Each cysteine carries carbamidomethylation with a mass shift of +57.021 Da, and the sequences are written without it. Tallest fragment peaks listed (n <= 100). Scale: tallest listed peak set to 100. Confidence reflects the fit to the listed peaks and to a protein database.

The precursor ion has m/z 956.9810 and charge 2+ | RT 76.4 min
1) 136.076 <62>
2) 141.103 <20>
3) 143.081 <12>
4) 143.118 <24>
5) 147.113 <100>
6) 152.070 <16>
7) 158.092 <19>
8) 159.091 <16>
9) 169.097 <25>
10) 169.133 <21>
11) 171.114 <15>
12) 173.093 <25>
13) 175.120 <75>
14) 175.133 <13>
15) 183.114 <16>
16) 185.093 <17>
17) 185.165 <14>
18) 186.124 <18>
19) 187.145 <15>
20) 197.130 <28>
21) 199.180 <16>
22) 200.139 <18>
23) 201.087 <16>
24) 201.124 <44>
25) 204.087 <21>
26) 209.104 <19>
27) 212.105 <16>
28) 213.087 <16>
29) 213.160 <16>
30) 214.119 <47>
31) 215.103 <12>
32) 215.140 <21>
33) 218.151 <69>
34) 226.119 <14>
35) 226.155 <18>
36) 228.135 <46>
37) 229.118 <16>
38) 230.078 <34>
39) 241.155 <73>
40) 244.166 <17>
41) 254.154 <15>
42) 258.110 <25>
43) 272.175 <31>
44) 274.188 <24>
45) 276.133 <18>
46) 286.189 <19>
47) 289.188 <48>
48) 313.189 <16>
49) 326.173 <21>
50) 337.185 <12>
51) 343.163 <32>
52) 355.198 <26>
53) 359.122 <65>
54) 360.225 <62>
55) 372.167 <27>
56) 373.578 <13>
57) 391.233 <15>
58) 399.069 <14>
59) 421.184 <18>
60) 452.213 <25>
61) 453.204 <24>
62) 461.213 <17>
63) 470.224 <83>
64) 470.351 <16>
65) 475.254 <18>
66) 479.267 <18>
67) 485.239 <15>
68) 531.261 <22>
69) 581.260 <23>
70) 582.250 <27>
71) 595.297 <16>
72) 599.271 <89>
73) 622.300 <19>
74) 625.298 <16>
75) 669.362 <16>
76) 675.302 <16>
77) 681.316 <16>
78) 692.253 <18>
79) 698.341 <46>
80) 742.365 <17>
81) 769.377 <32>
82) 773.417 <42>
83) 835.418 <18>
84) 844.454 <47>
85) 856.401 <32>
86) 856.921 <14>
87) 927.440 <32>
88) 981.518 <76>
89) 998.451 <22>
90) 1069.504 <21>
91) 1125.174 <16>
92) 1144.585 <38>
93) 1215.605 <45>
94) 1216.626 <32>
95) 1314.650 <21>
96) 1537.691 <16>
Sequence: [+27.9949]-VLNDEVAYHAANIDAAAK (prob. 0.85); none of these (prob. 0.15)
Mods: formylation on the N-terminus
Molecular formula: C83H129N23O29
Calculated monoisotopic mass: 1911.9327 Da
Explained intensity: 58%
Backbone bonds with an ion: 14 of 17
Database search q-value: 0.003
Order not fixed by the main ion series: V1-L2, A11-I13
Assigned peaks: {"immonium Y": 136.076, "int. AA": 143.081, "int. VA-CO": 143.118, "y1": 147.113, "int. VA": 171.114, "y2-H2O": 200.139, "y2-NH3": 201.124, "int. HA": 209.104, "a2": 213.160, "int. AAA": 214.119, "y2": 218.151, "int. LN": 228.135, "int. EV": 229.118, "int. ND": 230.078, "b2": 241.155, "int. DAA": 258.110, "y3": 289.188, "b3-H2O": 337.185, "int. LND": 343.163, "b3": 355.198, "int. NDE": 359.122, "y4": 360.225, "int. AYH": 372.167, "b4-H2O": 452.213, "b4-NH3": 453.204, "b4": 470.224, "y5": 475.254, "b5-H2O": 581.260, "b5-NH3": 582.250, "b5": 599.271, "b6-NH3": 681.316, "b6": 698.341, "b7": 769.377, "y8": 773.417, "y9": 844.454, "y10": 981.518, "b9": 1069.504, "y11": 1144.585, "y12": 1215.605}

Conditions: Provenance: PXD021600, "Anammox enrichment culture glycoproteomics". The study covers Candidatus Kuenenia stuttgartensis and Candidatus Brocadia sapporoensis. Recorded for this sample: material: enrichment culture biomass. Proteins were cut into peptides with trypsin. The measurements used Q Exactive as the mass spectrometer and HCD for fragmentation.